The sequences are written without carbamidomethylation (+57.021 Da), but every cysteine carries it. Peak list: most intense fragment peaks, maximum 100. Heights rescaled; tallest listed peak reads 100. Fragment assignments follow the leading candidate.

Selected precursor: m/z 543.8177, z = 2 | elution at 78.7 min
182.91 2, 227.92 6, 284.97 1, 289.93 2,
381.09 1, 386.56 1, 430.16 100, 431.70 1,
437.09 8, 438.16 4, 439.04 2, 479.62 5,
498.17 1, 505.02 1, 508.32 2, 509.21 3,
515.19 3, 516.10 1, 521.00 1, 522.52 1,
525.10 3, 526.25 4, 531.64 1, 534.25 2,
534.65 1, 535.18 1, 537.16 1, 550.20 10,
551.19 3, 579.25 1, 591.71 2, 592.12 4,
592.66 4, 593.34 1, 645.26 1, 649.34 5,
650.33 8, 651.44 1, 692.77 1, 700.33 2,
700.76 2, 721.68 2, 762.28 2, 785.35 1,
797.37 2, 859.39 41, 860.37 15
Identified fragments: 430.16: y7^2; 859.39: y7; 860.37: y7+i; 550.20: y4; 650.33: b7; 437.09: y3; 227.92: b3; 649.34: y5; 479.62: y8^2; 438.16: b5; 551.19: y4+i; 509.21: a6; 439.04: b5+i; 651.44: b7+i
Putative peptide: AGVPLVLFDR (confidence 99%)
Mods: none
Calculated monoisotopic mass: 1085.6233 Da
Precursor error: -2.3 ppm
Backbone bonds with an ion: 5 of 9
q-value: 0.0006
Neutral mass: 1085.621 Da

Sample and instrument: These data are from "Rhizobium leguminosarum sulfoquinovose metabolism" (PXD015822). Source species: Rhizobium cf. leguminosarum. Conditions of this sample: material: whole cell lysate; treatment: sulfoquinovose. Proteolysis was carried out with trypsin. Note that the data were acquired on LTQ Orbitrap Elite with CID fragmentation. MS2 resolution: low (0.5 m/z tolerance).